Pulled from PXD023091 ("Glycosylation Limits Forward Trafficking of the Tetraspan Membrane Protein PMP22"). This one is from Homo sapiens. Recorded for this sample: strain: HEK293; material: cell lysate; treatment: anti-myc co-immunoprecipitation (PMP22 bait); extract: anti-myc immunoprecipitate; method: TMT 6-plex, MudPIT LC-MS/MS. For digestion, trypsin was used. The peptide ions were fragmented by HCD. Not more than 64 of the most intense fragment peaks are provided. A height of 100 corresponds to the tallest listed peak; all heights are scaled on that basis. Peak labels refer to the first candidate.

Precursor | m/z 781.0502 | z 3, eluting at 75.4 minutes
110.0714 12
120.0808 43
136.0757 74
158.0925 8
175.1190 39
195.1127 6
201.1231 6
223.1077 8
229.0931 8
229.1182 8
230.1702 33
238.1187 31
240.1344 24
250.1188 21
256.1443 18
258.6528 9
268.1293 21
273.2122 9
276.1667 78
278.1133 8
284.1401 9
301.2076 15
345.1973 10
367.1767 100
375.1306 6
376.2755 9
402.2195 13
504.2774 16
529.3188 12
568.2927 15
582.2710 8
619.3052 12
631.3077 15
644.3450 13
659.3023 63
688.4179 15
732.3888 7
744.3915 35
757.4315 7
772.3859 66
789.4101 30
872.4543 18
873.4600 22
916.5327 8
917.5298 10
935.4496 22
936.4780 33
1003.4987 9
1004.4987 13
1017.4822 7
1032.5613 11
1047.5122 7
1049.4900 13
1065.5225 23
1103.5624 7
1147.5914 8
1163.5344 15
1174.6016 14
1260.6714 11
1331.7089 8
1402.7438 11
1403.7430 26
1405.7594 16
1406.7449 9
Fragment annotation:
ion	m/z
y1 +R	175.1190
y2 +T	276.1667
y4 +LD	504.2774
y5 +D	619.3052
y6 +I	732.3888
y7 +G	789.4101
y8 +F	936.4780
y9 +E	1065.5225
b1 +(tmt)-D	345.1973
b2 +G	402.2195
b4 +PC(cam)	659.3023
b5 +I	772.3859
b6 +Y	935.4496
b7 +N	1049.4900
b8 +N	1163.5344
y1-NH3	158.0925
y9-H2O	1047.5122
a4	631.3077
a5	744.3915
internal ID-CO	201.1231
internal NN	229.0931
internal ID	229.1182
internal YN-CO	250.1188
internal YN	278.1133
imm(F)	120.0808
imm(Y)	136.0757
whole tag	230.1702
Likeliest peptide: (tmt)-DGPC(cam)IYNNLEFGIDLDTR - 0.99
Mods: a TMT 6/10/11-plex tag on the N-terminus and carbamidomethylation on C4 | Share of listed intensity explained: 56% | Bond coverage: 15 of 17 | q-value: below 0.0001 | Neutral mass: 2340.129 Da